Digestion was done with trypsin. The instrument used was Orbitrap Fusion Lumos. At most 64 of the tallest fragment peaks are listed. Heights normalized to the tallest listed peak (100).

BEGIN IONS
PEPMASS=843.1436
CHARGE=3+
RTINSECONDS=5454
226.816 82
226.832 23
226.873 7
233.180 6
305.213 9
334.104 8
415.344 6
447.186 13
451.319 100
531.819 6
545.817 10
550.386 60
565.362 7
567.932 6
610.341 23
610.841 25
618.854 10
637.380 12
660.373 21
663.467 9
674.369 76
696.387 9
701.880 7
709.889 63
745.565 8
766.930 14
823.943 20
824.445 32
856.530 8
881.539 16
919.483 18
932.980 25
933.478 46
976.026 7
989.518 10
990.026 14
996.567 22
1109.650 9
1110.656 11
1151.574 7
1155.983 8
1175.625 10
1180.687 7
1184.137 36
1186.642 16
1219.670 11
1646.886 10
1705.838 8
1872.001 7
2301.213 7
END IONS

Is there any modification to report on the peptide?
Yes (a TMTpro tag on the N-terminus, dioxidation on W13 and a TMTpro tag on K16).

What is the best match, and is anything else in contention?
{"(tmtpro)-RQPVASFEQALDW(diox)LVK(tmtpro)": "90%"}

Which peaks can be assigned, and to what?
whole tag at 305.21 | DW(diox) internal at 334.10 | LDW(diox) internal at 447.19 | y1+ at 451.32 | b7++ at 545.82 | y2+ at 550.39 | b8++ at 610.34 | b8++ iso1 at 610.84 | y3+ at 663.47 | b9++ at 674.37 | b10++ at 709.89 | b12++ at 823.94 | b12++ iso1 at 824.45 | b5+ at 856.53 | y4+ at 881.54 | b13++ at 932.98 | b13++ iso1 at 933.48 | b14++ at 989.52 | b14++ iso1 at 990.03 | y5+ at 996.57 | y6+ at 1109.65 | y6+ iso1 at 1110.66 | y7+ at 1180.69 | b8+ at 1219.67 | b12+ at 1646.89

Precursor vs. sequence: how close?
From the calculated m/z, 843.1437, an error of -0.1 ppm follows.

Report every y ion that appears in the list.
y1, y2, y3, y4, y5, y6 and y7.

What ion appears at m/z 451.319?
At m/z 451.319: y1+, corresponding to the last residue (K), charge 1+.

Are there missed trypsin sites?
Missed cleavages: 1; C-terminal to R1.